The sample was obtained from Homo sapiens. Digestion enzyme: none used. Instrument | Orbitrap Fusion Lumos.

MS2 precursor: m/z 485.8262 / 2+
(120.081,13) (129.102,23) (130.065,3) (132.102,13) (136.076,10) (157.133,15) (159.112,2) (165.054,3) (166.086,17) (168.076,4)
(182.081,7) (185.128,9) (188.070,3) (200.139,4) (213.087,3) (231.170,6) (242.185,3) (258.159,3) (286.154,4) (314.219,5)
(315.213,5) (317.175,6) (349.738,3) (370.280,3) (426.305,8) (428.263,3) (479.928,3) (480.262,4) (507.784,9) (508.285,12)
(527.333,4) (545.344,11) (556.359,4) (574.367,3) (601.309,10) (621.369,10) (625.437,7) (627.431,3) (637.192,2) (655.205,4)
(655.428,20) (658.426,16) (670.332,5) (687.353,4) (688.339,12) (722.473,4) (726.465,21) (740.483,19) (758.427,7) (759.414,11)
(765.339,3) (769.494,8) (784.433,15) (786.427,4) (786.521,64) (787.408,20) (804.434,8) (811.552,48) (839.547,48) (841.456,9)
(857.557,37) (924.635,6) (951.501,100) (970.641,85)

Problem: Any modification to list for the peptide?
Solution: No, nothing to report.

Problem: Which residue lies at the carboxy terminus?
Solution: Residue: leucine or isoleucine (L/I).

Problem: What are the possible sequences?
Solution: {"LAKIKWVI": "99%"}

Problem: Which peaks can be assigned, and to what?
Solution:
970.641: precursor
786.521: y_6
811.552: a_7
839.547: b_7
857.557: y_7
740.483: b_6
658.426: y_5
157.133: a_2
132.102: y_1
545.344: y_4
185.128: b_2
769.494: y_6-NH3
426.305: b_4
231.170: y_2
527.333: y_4-H2O
556.359: internal-KIKW
722.473: b_6-H2O
370.280: internal-KIK
428.263: internal-IKW

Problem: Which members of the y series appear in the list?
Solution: y1, y2, y4, y5, y6 and y7.

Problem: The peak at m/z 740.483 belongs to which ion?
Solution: m/z 740.483: b_6, the first 6 residues (LAKIKW), charge 1+.